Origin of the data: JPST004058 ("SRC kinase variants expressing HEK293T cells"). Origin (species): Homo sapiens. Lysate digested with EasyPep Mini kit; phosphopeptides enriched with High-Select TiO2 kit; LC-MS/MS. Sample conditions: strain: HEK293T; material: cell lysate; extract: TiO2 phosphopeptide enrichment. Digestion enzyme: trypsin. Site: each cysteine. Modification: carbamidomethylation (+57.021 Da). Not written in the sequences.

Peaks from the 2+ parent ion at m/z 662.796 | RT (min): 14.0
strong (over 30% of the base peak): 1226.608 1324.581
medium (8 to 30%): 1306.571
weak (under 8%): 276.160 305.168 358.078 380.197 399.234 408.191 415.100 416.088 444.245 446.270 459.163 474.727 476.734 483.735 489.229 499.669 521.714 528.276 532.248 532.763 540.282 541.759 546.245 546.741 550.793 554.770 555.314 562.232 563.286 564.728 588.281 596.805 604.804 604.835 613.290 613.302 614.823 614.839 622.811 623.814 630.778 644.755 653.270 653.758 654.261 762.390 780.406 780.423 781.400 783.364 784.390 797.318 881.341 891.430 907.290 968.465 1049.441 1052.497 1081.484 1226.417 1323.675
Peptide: ERLES(+79.97)GEPAEK - fairly high
Modified residues: phosphorylation on S5
Elemental formula: C51H86N15O24P
Calculated mass: 1323.5708 Da
Matched intensity: 45%
Cleavages seen: 4 of 10
Protein match: AT-rich interactive domain-containing protein 3B (ARID3B, Q8IVW6)
Location: 426-436
Organism: Homo sapiens
Explained peaks: 276.160: y2 | 399.234: b3 | 444.245: y4 | 528.276: b4 | 613.290: y6-NH3 | 783.364: b7-H3PO4 | 797.318: y7 | 881.341: b7 | 1049.441: b9 | 1324.581: parent